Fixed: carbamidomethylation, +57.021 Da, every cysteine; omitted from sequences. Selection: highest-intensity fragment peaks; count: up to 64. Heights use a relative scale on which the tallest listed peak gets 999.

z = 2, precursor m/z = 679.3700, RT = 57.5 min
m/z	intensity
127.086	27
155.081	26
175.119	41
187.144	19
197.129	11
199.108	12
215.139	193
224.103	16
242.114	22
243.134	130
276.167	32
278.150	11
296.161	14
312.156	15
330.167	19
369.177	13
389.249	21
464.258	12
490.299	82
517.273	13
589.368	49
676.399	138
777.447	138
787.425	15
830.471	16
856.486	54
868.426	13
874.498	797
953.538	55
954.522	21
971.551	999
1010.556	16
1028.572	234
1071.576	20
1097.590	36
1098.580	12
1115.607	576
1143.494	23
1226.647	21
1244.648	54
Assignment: LESGPPTSVTITR
Conf.: very strong
Mods: none
Molecular formula: C58H100N16O21
Theoretical neutral mass: 1356.7249 Da
Peaks accounted for:
971.551  y9
874.498  y8
1115.607  y11
1028.572  y10
215.139  a2
676.399  y6
777.447  y7
243.134  b2
490.299  y4
953.538  y9-18
1244.648  y12
856.486  y8-18
589.368  y5
175.119  y1
1097.590  y11-18
276.167  y2
127.086  GP-28 internal
155.081  GP internal
242.114  SGP internal
1226.647  y12-18
954.522  y9-17
389.249  y3
330.167  b3
1010.556  y10-18
224.103  SGP-18 internal
312.156  b3-18
296.161  PPT internal
369.177  b4-18
1098.580  y11-17
199.108  PT internal
278.150  PPT-18 internal

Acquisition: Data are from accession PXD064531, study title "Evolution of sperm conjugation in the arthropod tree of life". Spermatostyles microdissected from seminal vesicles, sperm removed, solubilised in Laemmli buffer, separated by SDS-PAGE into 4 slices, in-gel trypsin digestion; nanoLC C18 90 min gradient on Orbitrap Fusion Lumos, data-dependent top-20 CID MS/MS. Sample details: organism: Cuerna striata; material: spermatostyles (pooled from several males); extract: SDS-PAGE gel slice, in-gel tryptic digest; fraction: gel slice 2. Protease for the digest: trypsin. Which instrument? Orbitrap Fusion Lumos.